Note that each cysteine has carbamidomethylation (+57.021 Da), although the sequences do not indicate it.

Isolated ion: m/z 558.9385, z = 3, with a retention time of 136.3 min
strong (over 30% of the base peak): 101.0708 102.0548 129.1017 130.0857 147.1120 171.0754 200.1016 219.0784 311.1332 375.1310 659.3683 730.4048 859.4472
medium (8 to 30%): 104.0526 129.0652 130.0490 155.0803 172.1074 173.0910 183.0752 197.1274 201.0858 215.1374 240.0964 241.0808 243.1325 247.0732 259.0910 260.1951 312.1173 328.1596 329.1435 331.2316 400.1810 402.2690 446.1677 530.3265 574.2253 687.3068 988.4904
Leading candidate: DMQAQLEEAEQAALK
Estimated confidence: almost certain, 99%
Alternatives: none
Modified residues: none; Chemical formula: C69H115N19O27S; Cleavages seen: 13 of 14; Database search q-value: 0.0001; Order not fixed by the main ion series: D1-M2
Identified fragments:
| m/z | ion |
|---|---|
| 101.0708 | Q immonium |
| 102.0548 | E immonium |
| 104.0526 | M immonium |
| 129.1017 | y1-18 |
| 130.0857 | y1-17 |
| 147.1120 | y1 |
| 172.1074 | int. QA-28 |
| 173.0910 | int. EA-28 |
| 183.0752 | int. EA-18 |
| 200.1016 | int. QA |
| 201.0858 | int. EA |
| 215.1374 | int. LE-28 |
| 219.0784 | a2 |
| 241.0808 | int. EE-18 |
| 243.1325 | int. LE |
| 247.0732 | b2 |
| 259.0910 | int. EE |
| 260.1951 | y2 |
| 311.1332 | int. AEQ-18 |
| 328.1596 | int. QAQ |
| 329.1435 | int. AEQ |
| 331.2316 | y3 |
| 375.1310 | b3 |
| 400.1810 | int. AEQA |
| 402.2690 | y4 |
| 446.1677 | b4 |
| 530.3265 | y5 |
| 574.2253 | b5 |
| 659.3683 | y6 |
| 687.3068 | b6 |
| 730.4048 | y7 |
| 859.4472 | y8 |
| 988.4904 | y9 |

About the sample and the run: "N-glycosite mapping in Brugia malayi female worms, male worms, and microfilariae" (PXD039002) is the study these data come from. The sample was prepared from Brugia malayi. Sample details: material: whole worms; time: adult male; treatment: PNGase F deglycosylation in 18O water; extract: total tryptic peptides (no enrichment). Peptides were generated by digestion with trypsin. Note that the instrument was Q Exactive.